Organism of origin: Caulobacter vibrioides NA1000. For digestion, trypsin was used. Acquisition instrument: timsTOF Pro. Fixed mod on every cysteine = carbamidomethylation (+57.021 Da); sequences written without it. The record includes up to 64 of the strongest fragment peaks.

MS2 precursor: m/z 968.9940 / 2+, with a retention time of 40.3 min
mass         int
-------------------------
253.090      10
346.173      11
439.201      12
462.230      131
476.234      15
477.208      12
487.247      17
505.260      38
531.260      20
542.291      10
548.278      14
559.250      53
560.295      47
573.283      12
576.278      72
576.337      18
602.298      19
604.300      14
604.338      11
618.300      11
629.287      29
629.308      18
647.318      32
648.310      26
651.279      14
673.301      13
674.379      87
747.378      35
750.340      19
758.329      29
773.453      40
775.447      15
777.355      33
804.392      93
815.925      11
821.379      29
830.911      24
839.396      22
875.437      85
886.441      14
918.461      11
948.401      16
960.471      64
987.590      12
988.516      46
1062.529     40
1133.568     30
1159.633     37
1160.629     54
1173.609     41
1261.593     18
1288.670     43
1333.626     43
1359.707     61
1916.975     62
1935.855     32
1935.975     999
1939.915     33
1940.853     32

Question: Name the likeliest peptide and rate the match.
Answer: YLLDVCGQIAGPQAEFR
Estimated probability: 90%

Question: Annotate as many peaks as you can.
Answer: {"y6": 747.378, "y7": 804.392, "y8": 875.437, "y9": 988.516, "y11": 1173.609, "y12": 1333.626, "y15^2": 830.911, "b4": 505.260, "b5": 604.338, "b7": 821.379, "b9": 1062.529, "b10": 1133.568, "b4-H2O": 487.247, "a5": 576.337, "precursor-NH3^2": 960.471}
Likely also present: TGFGNVAEGDTLVLVGETR, charge 2, m/z 967.99; its peaks: y4 462.230, b5 477.208, b6 576.278, b7 647.318, y6 674.379, y7 773.453, b10 948.401, y11 1159.633, y12 1288.670, y13 1359.707